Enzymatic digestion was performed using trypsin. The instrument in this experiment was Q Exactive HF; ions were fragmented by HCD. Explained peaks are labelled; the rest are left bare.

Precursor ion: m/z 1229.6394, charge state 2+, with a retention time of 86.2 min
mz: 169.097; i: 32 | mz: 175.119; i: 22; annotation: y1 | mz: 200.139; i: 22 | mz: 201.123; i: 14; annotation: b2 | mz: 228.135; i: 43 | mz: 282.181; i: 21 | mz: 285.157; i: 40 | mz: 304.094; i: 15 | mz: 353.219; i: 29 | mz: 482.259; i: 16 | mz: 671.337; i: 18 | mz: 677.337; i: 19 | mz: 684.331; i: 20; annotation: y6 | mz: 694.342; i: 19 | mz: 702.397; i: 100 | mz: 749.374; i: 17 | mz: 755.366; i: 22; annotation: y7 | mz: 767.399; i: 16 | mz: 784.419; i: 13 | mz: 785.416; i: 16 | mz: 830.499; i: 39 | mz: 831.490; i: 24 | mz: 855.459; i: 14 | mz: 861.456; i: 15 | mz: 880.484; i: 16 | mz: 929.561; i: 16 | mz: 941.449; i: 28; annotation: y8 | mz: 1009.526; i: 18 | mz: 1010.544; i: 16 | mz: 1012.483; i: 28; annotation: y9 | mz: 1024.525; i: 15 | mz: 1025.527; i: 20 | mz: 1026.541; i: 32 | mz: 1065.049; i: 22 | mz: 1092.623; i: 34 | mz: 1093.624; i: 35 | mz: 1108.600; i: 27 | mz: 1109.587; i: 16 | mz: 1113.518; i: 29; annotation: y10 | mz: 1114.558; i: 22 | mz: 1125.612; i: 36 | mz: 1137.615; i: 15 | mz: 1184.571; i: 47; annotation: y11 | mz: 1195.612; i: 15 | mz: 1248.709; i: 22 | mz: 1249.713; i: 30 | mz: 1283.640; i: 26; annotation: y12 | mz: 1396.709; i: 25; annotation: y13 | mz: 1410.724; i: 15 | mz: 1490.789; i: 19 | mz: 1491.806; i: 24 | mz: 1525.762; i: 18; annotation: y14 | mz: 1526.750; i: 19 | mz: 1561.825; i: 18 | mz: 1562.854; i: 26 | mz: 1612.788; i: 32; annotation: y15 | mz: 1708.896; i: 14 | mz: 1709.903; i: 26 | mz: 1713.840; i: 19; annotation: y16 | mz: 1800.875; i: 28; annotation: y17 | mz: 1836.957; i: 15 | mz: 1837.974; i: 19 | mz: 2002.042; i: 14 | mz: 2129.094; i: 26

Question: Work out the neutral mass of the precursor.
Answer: 2457.264 Da, found by subtracting 1.00728 from the m/z and multiplying the difference by 2.

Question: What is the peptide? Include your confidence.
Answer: SILSSGLSTSELVATAWASASTYR
ID confidence: strong, 90%

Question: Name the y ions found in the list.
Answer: y1, y6, y7, y8, y9, y10, y11, y12, y13, y14, y15, y16 and y17.